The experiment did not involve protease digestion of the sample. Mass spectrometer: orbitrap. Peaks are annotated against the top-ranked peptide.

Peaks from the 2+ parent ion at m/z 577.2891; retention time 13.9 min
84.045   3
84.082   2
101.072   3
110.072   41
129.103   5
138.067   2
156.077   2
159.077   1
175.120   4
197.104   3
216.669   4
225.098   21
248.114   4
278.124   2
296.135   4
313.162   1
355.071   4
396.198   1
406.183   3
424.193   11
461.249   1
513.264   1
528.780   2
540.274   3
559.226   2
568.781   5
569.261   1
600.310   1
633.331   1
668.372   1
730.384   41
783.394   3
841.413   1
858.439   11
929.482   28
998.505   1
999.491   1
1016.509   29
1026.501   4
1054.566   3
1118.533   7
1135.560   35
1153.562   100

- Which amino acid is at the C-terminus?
  Arginine, i.e. R.

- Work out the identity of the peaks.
  y1 (175.120); y4 (461.249); y6 (633.331); y7 (730.384); y8 (858.439); y9 (929.482); y10 (1016.509); b2 (225.098); b3 (296.135); b4 (424.193); y8-NH3 (841.413); y10-H2O (998.505); y10-NH3 (999.491); b3-H2O (278.124); b4-H2O (406.183); a2 (197.104); a4 (396.198); parent-NH3^2+ (568.781); SA internal (159.077); imm. Q-NH3 (84.045); imm. Q (101.072); imm. H (110.072)

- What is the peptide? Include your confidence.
  #1 HSAQPTASQAR (very high, 99%)

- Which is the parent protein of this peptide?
  E3 ubiquitin-protein ligase SH3RF3 (SH3RF3, Q8TEJ3), residues 594 to 604.

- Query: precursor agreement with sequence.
  Since the calculated m/z is 577.2891, the error works out to +0.1 ppm.

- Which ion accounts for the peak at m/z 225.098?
  The signal at m/z 225.098 is annotated b2: the first 2 residues (HS), charge 1+.

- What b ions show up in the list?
  b2, b3 and b4.